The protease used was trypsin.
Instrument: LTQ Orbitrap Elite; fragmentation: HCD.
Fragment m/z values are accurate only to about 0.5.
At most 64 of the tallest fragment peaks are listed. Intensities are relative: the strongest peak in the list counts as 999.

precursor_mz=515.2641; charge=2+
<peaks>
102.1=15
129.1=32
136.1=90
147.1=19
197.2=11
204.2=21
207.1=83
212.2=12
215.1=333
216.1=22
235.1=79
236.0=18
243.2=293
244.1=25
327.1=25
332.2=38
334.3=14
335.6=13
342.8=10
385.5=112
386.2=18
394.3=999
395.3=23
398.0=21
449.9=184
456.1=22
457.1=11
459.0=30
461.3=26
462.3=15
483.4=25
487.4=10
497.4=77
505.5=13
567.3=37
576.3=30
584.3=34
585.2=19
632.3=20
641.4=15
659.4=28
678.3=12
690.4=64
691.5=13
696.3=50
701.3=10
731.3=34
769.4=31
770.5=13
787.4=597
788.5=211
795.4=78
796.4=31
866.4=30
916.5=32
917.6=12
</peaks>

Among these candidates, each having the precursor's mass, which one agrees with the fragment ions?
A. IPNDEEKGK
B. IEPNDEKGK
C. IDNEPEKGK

The answer is B. Per candidate, the matched b and y ions number 6 for A, 11 for B and 7 for C.

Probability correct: 0.99
Assignments: 204.2 y2; 332.2 y3; 461.3 y4; 576.3 y5; 690.4 y6; 787.4 y7; 394.3 y7^2; 916.5 y8; 459.0 y8^2; 243.2 b2; 129.1 y1-H2O; 769.4 y7-H2O; 385.5 y7-H2O^2; 449.9 y8-H2O^2; 866.4 b8-NH3; 215.1 a2; 691.5 y6 M+1; 788.5 y7 M+1; 917.6 y8 M+1